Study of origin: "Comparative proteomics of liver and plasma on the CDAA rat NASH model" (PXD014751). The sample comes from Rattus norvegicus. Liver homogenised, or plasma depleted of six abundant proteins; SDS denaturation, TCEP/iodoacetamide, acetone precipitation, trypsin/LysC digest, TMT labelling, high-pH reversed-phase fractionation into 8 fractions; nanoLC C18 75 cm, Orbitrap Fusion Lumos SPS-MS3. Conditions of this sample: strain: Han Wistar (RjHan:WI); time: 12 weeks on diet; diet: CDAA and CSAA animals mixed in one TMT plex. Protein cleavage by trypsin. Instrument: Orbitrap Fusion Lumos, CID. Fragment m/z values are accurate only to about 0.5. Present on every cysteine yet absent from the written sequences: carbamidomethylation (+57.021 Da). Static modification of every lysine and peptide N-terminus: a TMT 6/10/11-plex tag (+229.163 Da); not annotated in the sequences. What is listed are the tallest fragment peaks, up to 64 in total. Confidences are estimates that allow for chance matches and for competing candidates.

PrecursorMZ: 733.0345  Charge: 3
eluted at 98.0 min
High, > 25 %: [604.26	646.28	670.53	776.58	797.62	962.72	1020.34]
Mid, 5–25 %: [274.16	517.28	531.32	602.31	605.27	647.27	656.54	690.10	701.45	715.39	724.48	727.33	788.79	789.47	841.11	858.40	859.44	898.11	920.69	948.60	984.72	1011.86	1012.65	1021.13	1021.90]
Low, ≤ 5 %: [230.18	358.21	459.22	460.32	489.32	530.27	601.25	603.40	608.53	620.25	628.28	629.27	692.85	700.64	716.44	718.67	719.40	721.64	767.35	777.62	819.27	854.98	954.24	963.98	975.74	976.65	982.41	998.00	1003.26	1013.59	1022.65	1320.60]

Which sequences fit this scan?
1) QMDQSYKPDENEVR (confidence 99%)

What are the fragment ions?
274.16 y2, 517.28 y4, 646.28 y5, 858.40 y7, 797.62 y11++, 854.98 y12++, 920.69 y13++, 358.21 b1, 489.32 b2, 604.26 b3, 819.27 b5, 982.41 b6, 670.53 b7++, 776.58 b9++, 841.11 b10++, 898.11 b11++, 962.72 b12++, 1011.86 b13++, 628.28 y5-H2O, 715.39 b4-NH3, 788.79 y11-NH3++ or y11-H2O++, 605.27 b3 iso1, 647.27 y5 iso1, 716.44 b4-NH3 iso1, 859.44 y7 iso1

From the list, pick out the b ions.
b1, b2, b3, b5, b6, b7, b9, b10, b11, b12 and b13.

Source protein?
Bifunctional purine biosynthesis protein ATIC (Atic, O35567), residues 366 to 379.

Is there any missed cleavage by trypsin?
No.